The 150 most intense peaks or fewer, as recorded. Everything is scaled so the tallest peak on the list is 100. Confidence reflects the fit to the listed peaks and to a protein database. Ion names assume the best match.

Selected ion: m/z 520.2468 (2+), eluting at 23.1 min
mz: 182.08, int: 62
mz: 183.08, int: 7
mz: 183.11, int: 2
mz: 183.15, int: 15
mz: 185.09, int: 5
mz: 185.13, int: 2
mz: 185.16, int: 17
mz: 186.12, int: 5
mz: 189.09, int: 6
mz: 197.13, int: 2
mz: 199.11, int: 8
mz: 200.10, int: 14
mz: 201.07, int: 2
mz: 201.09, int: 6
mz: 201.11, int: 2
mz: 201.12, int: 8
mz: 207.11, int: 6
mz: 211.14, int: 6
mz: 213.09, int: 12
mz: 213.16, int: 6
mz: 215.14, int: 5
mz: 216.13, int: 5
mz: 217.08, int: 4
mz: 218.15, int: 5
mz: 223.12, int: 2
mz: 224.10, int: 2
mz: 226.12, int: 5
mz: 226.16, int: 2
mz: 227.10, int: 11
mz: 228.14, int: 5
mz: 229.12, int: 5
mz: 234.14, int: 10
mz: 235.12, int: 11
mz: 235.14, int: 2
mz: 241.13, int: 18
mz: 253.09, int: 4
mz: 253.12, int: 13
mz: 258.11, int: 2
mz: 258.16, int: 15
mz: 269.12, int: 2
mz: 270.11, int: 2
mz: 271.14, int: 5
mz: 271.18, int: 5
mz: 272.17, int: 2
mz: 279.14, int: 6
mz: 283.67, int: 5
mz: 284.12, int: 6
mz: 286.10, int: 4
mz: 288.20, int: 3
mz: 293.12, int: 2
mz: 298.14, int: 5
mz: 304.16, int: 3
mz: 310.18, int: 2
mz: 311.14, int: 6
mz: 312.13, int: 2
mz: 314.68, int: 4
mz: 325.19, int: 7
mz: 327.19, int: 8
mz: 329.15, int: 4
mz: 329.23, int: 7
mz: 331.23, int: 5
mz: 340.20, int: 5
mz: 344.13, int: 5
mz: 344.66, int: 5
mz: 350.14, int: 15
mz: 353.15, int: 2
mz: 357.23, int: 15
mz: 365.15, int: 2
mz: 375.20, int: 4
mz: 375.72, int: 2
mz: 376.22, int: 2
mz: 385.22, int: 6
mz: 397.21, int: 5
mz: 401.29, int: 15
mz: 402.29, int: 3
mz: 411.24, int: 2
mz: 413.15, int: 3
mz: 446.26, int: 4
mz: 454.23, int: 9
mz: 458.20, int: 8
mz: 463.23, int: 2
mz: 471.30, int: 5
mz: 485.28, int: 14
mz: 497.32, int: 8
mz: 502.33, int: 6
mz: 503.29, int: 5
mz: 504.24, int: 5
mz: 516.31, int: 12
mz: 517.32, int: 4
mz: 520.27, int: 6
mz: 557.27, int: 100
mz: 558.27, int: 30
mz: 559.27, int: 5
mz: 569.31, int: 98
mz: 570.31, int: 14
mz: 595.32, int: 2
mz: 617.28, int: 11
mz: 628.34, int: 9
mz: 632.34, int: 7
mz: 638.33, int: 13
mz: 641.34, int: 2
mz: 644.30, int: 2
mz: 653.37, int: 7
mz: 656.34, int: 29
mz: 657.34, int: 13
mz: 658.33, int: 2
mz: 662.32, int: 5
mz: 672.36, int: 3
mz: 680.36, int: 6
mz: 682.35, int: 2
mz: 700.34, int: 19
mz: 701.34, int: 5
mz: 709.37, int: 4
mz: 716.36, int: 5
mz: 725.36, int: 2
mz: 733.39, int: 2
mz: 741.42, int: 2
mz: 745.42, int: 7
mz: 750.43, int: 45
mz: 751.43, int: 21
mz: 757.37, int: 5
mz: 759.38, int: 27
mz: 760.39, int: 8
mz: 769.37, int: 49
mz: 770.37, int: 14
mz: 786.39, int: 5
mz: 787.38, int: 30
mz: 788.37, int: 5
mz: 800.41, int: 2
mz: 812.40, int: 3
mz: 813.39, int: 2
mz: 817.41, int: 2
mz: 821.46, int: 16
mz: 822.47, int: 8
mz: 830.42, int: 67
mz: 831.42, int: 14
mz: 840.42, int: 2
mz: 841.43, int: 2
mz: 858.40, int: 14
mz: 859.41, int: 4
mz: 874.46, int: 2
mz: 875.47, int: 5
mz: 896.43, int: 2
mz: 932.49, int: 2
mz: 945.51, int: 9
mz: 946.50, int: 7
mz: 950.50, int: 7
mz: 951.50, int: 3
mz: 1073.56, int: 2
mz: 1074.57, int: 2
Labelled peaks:
y1: 182.08
b2-NH3: 241.13
y2: 253.12
b2: 258.16
a3: 329.23
b3-NH3: 340.20
internal PDM: 344.13
b3: 357.23
b5: 569.31
b5 isotope: 570.31
a6: 672.36
b6: 700.34
b6 isotope: 701.34
a7: 759.38
a7 isotope: 760.39
b7-H2O: 769.37
b7-H2O isotope: 770.37
b7: 787.38
Likeliest peptide: TRVPDMSAY
How sure: 99%
PTMs: none | Formula: C44H70N12O15S | Precursor mass error: -1.3 ppm | Explained intensity: 29% | Backbone bonds with an ion: 6 of 8 | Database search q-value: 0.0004 | Precursor neutral mass: 1038.479 Da | Order not fixed by the main ion series: T1-R2, P4-D5

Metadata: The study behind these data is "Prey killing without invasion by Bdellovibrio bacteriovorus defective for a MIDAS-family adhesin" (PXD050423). Sample conditions: organism: Escherichia coli prey with Bdellovibrio bacteriovorus predator; strain: B. bacteriovorus HD100 Δbd0875 on E. coli S17-1; material: empty bdelloplasts enriched by Percoll gradient; genotype: predator deletion of bd0875 (MIDAS adhesin). The proteins underwent trypsin digestion. MS2 spectra: HCD, acquired on Q Exactive.